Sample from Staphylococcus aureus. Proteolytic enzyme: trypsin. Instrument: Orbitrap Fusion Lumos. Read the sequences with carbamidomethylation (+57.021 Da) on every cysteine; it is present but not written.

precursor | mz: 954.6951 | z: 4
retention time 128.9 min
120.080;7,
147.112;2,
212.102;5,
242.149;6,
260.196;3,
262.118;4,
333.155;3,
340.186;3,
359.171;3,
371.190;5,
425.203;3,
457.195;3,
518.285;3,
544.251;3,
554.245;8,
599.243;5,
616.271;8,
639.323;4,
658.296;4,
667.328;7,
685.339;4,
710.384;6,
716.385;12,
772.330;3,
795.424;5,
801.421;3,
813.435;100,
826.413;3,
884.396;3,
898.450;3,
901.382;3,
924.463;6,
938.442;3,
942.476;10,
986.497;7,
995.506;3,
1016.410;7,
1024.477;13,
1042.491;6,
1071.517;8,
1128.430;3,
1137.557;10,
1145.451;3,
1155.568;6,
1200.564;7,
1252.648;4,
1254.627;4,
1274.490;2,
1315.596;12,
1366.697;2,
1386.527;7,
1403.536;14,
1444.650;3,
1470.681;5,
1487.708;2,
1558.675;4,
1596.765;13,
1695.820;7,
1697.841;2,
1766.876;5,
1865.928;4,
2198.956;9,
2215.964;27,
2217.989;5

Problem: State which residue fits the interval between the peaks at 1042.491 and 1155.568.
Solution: The match is leucine or isoleucine (L/I): gap 113.077, residue mass 113.084.

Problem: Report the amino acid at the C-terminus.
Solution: Lysine, symbol K.

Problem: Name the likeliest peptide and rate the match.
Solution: ASQTNNPLESLFGGAIPNFGQNNEDEEEPPTEEIK (0.99)

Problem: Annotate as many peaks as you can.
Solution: 813.435: y_7, 2215.964: y_19, 1024.477: b_10-18, 1315.596: y_11, 716.385: y_6, 942.476: y_8, 1137.557: b_11-18, 2198.956: y_19-17, 554.245: int(PPTEE), 1071.517: y_9, 616.271: b_6, 120.080: immonium F, 667.328: int(PPTEEI), 1200.564: y_10, 1155.568: b_11, 1042.491: b_10, 242.149: int(GAI), 924.463: y_8-18, 1470.681: b_15-17, 795.424: y_7-18, 212.102: int(NP), 599.243: b_6-17, 1558.675: y_13, 262.118: int(NF), 658.296: y_11^2, 544.251: int(PNFGQ), 359.171: int(PNF), 260.196: y_2, 333.155: int(FGQ), 1444.650: y_12, 425.203: int(EPPT), 826.413: b_8, 518.285: y_4, 340.186: int(PLE), 457.195: int(PTEE), 147.112: y_1, 1697.841: b_17, 1487.708: b_15

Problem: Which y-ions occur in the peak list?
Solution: y1, y2, y4, y6, y7, y8, y9, y10, y11, y12, y13 and y19.